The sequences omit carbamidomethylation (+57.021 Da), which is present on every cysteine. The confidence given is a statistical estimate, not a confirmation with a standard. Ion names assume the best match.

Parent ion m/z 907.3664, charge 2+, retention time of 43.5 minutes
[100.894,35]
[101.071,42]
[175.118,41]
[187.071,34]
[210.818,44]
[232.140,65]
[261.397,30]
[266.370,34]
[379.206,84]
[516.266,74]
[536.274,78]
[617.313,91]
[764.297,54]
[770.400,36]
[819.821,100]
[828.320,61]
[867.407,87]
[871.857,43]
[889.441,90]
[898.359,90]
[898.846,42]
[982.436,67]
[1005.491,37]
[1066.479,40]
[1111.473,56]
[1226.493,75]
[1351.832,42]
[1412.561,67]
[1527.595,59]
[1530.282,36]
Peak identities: 101.071: immonium Q, 175.118: y1, 187.071: internal-GE, 232.140: y2, 379.206: y3, 516.266: y4, 617.313: y5, 764.297: y13++, 819.821: y14-NH3++, 828.320: y14++, 867.407: y7, 871.857: y15++, 898.359: precursor-H2O++, 898.846: precursor-NH3++, 982.436: y8, 1111.473: y9, 1226.493: y10, 1412.561: y12, 1527.595: y13
Call: ASQDGEDEDSYTHFGR - 0.99
Modifications: none
Molecular formula: C74H104N22O32
Monoisotopic mass: 1812.7187 Da
Precursor mass error: -0.2 ppm
Share of listed intensity explained: 71%
Measured neutral mass: 1812.718 Da
Stretches of unproven order: G5-E6, S10-Y11

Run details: In terms of species, the sample is from Marchantia polymorpha. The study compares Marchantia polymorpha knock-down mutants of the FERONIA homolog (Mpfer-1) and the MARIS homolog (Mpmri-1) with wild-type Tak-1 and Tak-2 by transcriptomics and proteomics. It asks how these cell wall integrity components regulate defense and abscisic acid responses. Recorded for this sample: run type: fraction series; material: thallus with rhizoids; pooled conditions: Tak-1, Tak-2, Mpfer-1, Mpmri-1; extract: strong cation exchange fractionation; fraction: SCX fraction 7. Enzyme used for proteolysis: trypsin. The measurements used Q Exactive Plus as the mass spectrometer and HCD for fragmentation.